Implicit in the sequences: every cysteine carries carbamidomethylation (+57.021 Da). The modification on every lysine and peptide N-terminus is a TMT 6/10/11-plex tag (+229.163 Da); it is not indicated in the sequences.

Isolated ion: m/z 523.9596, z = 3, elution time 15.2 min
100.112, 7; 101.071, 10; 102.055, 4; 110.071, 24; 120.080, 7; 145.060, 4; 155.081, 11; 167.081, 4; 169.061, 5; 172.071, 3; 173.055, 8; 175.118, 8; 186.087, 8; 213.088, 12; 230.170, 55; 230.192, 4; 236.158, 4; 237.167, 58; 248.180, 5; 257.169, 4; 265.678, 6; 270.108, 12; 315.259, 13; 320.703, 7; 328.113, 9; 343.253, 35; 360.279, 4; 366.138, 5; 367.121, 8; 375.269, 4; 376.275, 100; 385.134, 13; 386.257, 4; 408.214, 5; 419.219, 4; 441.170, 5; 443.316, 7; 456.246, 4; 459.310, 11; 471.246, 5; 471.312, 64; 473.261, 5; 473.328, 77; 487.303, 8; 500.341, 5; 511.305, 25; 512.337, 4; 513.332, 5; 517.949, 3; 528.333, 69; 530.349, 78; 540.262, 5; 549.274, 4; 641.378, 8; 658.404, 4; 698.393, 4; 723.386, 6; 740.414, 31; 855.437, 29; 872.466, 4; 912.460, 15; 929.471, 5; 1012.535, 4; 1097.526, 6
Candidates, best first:
* LQGPDN[Deamidated]GQGPK, 99%
Monoisotopic mass: 1568.8564 Da | Precursor mass error: +0.4 ppm | Bonds covered: 9 of 10 | Precursor neutral mass: 1568.857 Da
Assignments:
376.28  y1
530.35  y3
473.33  y2
528.33  b3
471.31  b2
237.17  y2^2
230.17  whole tag
343.25  b1
740.41  b5
855.44  b6
511.31  b3-NH3
912.46  b7
385.13  int GPDN[Deamidated]
315.26  a1
213.09  int PD
270.11  int GPD
155.08  int GP
101.07  immonium Q
328.11  int PDN[Deamidated]
641.38  y4-NH3
173.06  int N[Deamidated]G
186.09  int QG
443.32  a2
265.68  y3^2
723.39  b5-NH3
500.34  a3
658.40  y4
512.34  y3-H2O
145.06  int N[Deamidated]G-CO
517.95  prec-H2O^3

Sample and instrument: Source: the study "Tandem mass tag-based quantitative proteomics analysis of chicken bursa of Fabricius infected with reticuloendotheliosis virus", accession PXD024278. Species of origin: Gallus gallus. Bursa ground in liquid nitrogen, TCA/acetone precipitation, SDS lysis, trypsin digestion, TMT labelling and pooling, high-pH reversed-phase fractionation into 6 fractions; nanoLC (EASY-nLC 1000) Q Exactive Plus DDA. Proteins were digested with trypsin. Setup: Q Exactive Plus, HCD.